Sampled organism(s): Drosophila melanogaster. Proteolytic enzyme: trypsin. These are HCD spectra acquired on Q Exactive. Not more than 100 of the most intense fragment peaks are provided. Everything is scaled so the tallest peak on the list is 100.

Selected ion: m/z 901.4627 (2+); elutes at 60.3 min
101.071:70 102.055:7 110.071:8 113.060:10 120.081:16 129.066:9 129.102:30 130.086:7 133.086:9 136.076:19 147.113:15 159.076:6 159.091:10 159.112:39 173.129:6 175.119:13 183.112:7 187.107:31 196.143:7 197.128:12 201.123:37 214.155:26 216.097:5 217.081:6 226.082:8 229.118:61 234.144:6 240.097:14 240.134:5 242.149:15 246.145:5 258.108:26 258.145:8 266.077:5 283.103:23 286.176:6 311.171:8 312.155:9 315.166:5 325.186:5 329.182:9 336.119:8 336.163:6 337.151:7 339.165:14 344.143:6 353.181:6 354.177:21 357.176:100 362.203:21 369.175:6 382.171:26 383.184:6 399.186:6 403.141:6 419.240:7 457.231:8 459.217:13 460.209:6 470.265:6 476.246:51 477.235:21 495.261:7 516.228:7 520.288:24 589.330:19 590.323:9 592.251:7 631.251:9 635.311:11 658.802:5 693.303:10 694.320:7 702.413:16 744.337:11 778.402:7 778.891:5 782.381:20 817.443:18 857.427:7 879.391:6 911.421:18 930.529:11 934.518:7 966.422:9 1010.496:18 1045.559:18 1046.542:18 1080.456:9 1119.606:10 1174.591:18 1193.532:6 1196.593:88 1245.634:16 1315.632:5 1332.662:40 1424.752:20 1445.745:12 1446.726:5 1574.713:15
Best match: VEQISAEDIDLINSQK [very high, 99%]
Mods: none
Monoisotopic mass: 1800.9105 Da
Matched intensity: 43%
Bonds covered: 13 of 15
Protein match: FACT complex subunit Ssrp1 (Ssrp, Q05344)
Position in protein: 40-55
Organism: Drosophila melanogaster
Observed mass: 1800.911 Da
Stretches of unproven order: V1-E2, S14-Q15
Fragment annotation: imm Q at 101.071, imm E at 102.055, y1-H2O at 129.102, y1-NH3 at 130.086, y1 at 147.113, a2 at 201.123, b2 at 229.118, y2-NH3 at 258.145, internal-INS at 315.166, a3 at 329.182, b3-H2O at 339.165, internal-DID at 344.143, b3 at 357.176, y3 at 362.203, internal-DIDL at 457.231, y4-NH3 at 459.217, b4 at 470.265, y4 at 476.246, y5 at 589.330, y6 at 702.413, y14-H2O^2 at 778.402, y14-NH3^2 at 778.891, y7 at 817.443, y8 at 930.529, y9 at 1045.559, y10 at 1174.591, y11 at 1245.634, y12-NH3 at 1315.632, y12 at 1332.662, y13 at 1445.745